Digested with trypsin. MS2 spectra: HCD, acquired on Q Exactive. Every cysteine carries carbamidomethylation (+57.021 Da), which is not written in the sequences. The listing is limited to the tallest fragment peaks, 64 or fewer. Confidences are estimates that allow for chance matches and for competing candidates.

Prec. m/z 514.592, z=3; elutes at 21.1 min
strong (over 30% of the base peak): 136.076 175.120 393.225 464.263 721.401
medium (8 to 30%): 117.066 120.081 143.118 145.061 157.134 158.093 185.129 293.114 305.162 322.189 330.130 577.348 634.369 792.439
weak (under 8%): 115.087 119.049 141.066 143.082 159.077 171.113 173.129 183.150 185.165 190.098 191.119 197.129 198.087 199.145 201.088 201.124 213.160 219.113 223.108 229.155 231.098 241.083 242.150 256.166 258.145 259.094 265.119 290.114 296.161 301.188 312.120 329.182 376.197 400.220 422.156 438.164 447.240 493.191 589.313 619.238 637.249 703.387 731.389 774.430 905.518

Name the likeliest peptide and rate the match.
GSYEEALASGIAAFR (0.99)

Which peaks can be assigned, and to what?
[(115.087, "AA-CO internal"), (117.066, "a2"), (120.081, "imm(F)"), (136.076, "imm(Y)"), (141.066, "AS-H2O internal"), (143.082, "AA internal"), (143.118, "GI-CO internal"), (145.061, "b2"), (157.134, "AL-CO internal"), (158.093, "y1-NH3"), (159.077, "AS internal"), (171.113, "GI internal"), (175.120, "y1"), (185.129, "AL internal"), (191.119, "AF-CO internal"), (201.088, "EA internal"), (219.113, "AF internal"), (231.098, "EE-CO internal"), (241.083, "EE-H2O internal"), (242.150, "GIA internal"), (256.166, "ALA internal"), (258.145, "SGI internal"), (259.094, "EE internal"), (265.119, "YE-CO internal"), (290.114, "b3-H2O"), (293.114, "YE internal"), (305.162, "y2-NH3"), (312.120, "EEA-H2O internal"), (322.189, "y2"), (329.182, "LASG internal"), (330.130, "EEA internal"), (376.197, "y3-NH3"), (393.225, "y3"), (422.156, "YEE internal"), (447.240, "y4-NH3"), (464.263, "y4"), (577.348, "y5"), (619.238, "b6-H2O"), (634.369, "y6"), (637.249, "b6"), (703.387, "y7-H2O"), (721.401, "y7"), (774.430, "y8-H2O"), (792.439, "y8"), (905.518, "y9")]

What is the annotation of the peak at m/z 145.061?
The peak at m/z 145.061 is assigned to b2, which represents the first 2 residues (GS), charge 1+.